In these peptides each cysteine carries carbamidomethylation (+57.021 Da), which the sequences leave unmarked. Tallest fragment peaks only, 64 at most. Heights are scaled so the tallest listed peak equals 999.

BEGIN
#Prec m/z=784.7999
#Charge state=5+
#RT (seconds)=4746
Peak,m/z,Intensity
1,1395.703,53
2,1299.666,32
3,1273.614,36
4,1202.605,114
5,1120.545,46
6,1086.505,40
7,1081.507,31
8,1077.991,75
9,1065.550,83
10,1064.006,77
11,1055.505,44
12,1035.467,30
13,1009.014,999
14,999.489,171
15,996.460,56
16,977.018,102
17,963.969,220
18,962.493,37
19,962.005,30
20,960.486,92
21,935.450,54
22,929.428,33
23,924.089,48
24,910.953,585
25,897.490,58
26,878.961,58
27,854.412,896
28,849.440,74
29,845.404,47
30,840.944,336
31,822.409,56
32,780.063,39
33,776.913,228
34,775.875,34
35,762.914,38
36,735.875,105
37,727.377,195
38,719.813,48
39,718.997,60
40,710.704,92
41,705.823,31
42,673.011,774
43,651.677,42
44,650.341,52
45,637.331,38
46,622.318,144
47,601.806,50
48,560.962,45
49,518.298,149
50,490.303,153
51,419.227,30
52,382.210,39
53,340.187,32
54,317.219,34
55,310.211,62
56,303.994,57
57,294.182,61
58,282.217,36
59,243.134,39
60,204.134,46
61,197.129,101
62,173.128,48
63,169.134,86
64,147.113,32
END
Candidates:
1. VSM(ox)KPEFLHLTPGVQLEAGGDNLGQQYHSPQEVIGK (confidence 90%)
PTMs: oxidation on M3; Molecular formula: C173H271N47O55S; From protein: Uridine 5'-monophosphate synthase (UMPS, P31754); Residues: 406-441; Species: Bos taurus; Observed mass: 3918.963 Da; Residues the ladder does not order: V1-T11, P12-G13, G20-D21, N22-L23, G24-V33
Interpreted peaks: 147.113: y1, 204.134: y2, 317.219: y3, 382.210: int PGVQ, 560.962: b15^3, 650.341: b11^2, 727.377: b13^2, 735.875: y13^2, 776.913: b14^2, 840.944: b15^2, 849.440: y15^2, 897.490: b16^2, 935.450: y17^2, 962.005: b17^2, 963.969: y18^2, 999.489: y19^2, 1055.505: y20-NH3^2, 1064.006: y20^2, 1120.545: y21^2, 1299.666: b11, 1395.703: y12-H2O

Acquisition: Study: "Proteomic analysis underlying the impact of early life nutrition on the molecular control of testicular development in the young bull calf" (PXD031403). Organism: Bos taurus. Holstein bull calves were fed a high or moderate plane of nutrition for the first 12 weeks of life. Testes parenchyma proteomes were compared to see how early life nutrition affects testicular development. Sample details: material: testes parenchyma. Digest: trypsin. The mass spectrometer used was Q Exactive, with HCD as the fragmentation method.